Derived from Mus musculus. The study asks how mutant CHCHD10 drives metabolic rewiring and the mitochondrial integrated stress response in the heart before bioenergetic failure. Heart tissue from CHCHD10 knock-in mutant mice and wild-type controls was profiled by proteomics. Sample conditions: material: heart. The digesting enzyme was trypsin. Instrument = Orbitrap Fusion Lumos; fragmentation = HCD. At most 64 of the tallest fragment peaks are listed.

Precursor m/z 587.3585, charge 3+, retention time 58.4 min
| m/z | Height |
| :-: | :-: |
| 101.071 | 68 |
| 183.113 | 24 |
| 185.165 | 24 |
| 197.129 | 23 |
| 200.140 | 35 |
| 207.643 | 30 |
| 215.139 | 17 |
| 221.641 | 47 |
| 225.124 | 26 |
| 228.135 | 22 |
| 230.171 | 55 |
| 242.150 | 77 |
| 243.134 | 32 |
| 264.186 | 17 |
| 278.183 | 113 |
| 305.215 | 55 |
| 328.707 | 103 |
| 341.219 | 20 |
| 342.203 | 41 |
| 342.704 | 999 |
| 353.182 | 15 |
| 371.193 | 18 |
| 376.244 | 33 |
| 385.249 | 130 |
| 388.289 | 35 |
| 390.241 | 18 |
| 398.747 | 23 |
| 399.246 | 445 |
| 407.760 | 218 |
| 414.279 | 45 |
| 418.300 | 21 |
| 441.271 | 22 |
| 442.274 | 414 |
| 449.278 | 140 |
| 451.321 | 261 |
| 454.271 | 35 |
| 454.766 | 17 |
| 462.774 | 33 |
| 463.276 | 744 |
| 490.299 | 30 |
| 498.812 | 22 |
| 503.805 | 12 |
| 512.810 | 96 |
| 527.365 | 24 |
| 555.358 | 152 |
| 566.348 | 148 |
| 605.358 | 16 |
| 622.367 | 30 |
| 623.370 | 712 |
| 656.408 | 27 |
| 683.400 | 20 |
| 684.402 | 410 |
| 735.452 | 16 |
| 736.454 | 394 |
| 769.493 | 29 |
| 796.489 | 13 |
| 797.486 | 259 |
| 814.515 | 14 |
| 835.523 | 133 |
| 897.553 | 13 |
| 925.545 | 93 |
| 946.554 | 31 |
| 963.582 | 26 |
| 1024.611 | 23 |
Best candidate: [+304.2071]-HIEIQVLGDK[+304.2071] (0.99)
PTMs: a TMTpro tag on the N-terminus and a TMTpro tag on K10 | Formula: C67[13C]14H136N16[15N]4O22 | Theoretical neutral mass: 1759.0489 Da | Precursor mass error: +2.7 ppm | Matched intensity: 85% | Bond coverage: 9 of 9 | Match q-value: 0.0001 | Protein's organism: Mus musculus | Precursor neutral mass: 1759.054 Da
Ion assignments: 101.071 = immonium Q; 200.140 = int(QV-CO); 215.139 = int(IE-CO); 221.641 = b1^2; 225.124 = int(IE-H2O); 228.135 = int(QV); 242.150 = int(IQ); 243.134 = int(IE); 278.183 = b2^2; 305.215 = cleaved tag; 341.219 = int(IQV); 342.704 = b3^2; 353.182 = int(EIQ-H2O); 371.193 = int(EIQ); 390.241 = b4-H2O^2; 399.246 = b4^2; 414.279 = a1; 442.274 = b1; 451.321 = y1; 454.271 = b5-H2O^2; 454.766 = b5-NH3^2; 463.276 = b5^2; 503.805 = b6-H2O^2; 512.810 = b6^2; 527.365 = a2; 555.358 = b2; 566.348 = y2; 605.358 = y3-H2O; 623.370 = y3; 656.408 = a3; 684.402 = b3; 736.454 = y4; 769.493 = a4; 797.486 = b4; 835.523 = y5; 897.553 = a5; 925.545 = b5; 946.554 = y6-NH3; 963.582 = y6; 1024.611 = b6